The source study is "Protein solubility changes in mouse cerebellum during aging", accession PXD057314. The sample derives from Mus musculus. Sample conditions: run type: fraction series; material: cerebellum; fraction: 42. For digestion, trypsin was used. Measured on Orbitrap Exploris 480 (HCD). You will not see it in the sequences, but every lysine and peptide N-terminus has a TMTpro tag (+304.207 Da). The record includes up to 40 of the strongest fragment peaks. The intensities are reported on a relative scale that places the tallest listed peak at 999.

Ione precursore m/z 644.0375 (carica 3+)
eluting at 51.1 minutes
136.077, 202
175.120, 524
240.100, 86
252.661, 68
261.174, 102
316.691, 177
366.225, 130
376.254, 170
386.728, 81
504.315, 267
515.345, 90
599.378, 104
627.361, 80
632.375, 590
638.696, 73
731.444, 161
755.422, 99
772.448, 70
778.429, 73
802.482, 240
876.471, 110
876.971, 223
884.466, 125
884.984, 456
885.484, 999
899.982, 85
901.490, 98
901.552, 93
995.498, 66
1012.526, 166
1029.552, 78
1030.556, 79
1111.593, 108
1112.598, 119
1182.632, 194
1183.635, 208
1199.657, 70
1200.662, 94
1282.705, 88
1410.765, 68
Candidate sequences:
1) AQQVAVQEQEIARR, 99%
Formula: C75[13C]7H141N25[15N]2O26
Matched intensity: 55%
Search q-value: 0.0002
Protein: Flotillin-1 (Flot1, O08917)
Location: 262-275
Taxon: Mus musculus
Order not shown by the fragments: Q9-E10, I11-R13
Peaks accounted for:
m/z 175.120: y(1)+
m/z 376.254: b(1)+
m/z 386.728: y(6)++
m/z 504.315: b(2)+
m/z 515.345: y(4)+
m/z 627.361: y(5)-NH3+
m/z 632.375: b(3)+
m/z 731.444: b(4)+
m/z 755.422: y(6)-NH3+
m/z 772.448: y(6)+
m/z 802.482: b(5)+
m/z 884.466: y(7)-NH3+
m/z 901.490: y(7)+
m/z 901.552: b(6)+
m/z 1012.526: y(8)-NH3+
m/z 1029.552: y(8)+
m/z 1030.556: y(8)+ isotope
m/z 1111.593: y(9)-NH3+
m/z 1112.598: y(9)-NH3+ isotope
m/z 1182.632: y(10)-NH3+
m/z 1183.635: y(10)-NH3+ isotope
m/z 1199.657: y(10)+
m/z 1200.662: y(10)+ isotope